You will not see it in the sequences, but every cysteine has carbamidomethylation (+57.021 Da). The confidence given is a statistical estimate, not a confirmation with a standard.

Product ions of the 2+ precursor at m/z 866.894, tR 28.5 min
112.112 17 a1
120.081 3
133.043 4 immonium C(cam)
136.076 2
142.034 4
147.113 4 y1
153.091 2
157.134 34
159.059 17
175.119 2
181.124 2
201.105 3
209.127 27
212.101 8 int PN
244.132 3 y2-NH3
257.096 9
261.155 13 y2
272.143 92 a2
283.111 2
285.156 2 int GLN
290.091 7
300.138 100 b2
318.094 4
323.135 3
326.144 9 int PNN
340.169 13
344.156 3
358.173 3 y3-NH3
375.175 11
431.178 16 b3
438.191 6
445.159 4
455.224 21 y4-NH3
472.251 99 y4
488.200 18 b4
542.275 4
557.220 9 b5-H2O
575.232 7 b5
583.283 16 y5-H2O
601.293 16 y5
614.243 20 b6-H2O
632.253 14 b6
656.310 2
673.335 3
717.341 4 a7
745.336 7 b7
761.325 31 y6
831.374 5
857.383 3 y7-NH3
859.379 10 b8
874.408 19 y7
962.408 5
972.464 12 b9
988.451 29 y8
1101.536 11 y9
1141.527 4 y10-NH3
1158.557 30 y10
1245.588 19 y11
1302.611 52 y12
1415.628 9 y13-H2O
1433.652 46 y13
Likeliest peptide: (+26)-LCMGSGLNLCEPNNK
ID confidence: good
Modifications: an acetaldehyde adduct on the N-terminus | Calculated monoisotopic mass: 1731.7742 Da | Matched intensity: 81% | Backbone bonds with an ion: 12 of 14 | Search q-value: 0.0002 | Protein's organism: Homo sapiens | Observed mass: 1731.773 Da

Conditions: This one is from Homo sapiens. Sample conditions: material: amniotic fluid. Enzymatic digestion was performed using trypsin. Instrument: Orbitrap Exploris 480.